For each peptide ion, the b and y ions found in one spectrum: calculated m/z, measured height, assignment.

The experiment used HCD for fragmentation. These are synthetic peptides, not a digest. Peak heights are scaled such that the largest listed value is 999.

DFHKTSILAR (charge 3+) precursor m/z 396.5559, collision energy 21
175.12 69 y1
180.12 86 y3^2
236.67 54 y4^2
246.16 306 y2
263.10 78 b2
264.63 8 b4^2
280.18 18 y5^2
315.16 81 b5^2
330.71 20 y6^2
358.67 81 b6^2
359.24 999 y3
394.75 165 y7^2
400.16 81 b3
415.21 159 b7^2
463.28 947 y8^2
471.76 30 b8^2
472.32 162 y4
507.27 4 b9^2
528.26 66 b4
536.82 22 y9^2
559.36 118 y5
629.30 34 b5
660.40 83 y6
716.34 37 b6
788.50 19 y7
829.42 18 b7

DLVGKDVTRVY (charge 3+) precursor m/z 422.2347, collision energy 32
182.08 120 y1
229.12 159 b2
281.15 27 y2
364.20 12 b7^2
437.25 89 y3
440.75 163 y7^2
469.26 306 y8^2
492.78 9 b9^2
518.79 176 y9^2
538.30 400 y4
628.33 28 b6
637.37 375 y5
752.39 999 y6
880.49 64 y7
937.51 166 y8

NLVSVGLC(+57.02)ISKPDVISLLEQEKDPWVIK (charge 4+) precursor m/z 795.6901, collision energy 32
147.11 286 y1
228.13 999 b2
260.20 349 y2
327.20 556 b3
359.27 99 y3
414.23 41 b4
443.26 30 y7^2
545.34 32 y4
636.34 55 y10^2
642.40 820 y5
670.37 60 y17^3
692.37 29 b13^2
692.88 67 y11^2
713.07 27 y18^3
757.42 101 y6
792.94 55 y13^2
885.52 100 y7
889.82 245 y23^3
922.84 49 y24^3
951.85 229 y25^3
956.52 38 b9
956.52 38 y16^2
984.88 196 y26^3
1005.05 168 y17^2
1014.56 118 y8
1069.10 44 y18^2
1112.61 134 y19^2
1142.62 77 y9
1169.16 53 y20^2
1249.17 90 y21^2
1271.66 86 y10
1384.75 59 y11

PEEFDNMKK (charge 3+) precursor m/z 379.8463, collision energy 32
147.11 646 y1
203.63 41 y3^2
227.10 999 b2
260.65 38 y4^2
275.21 449 y2
318.16 19 y5^2
356.15 996 b3
391.70 63 y6^2
406.25 569 y3
520.29 246 y4
618.24 101 b5
635.32 280 y5
782.39 195 y6
911.43 24 y7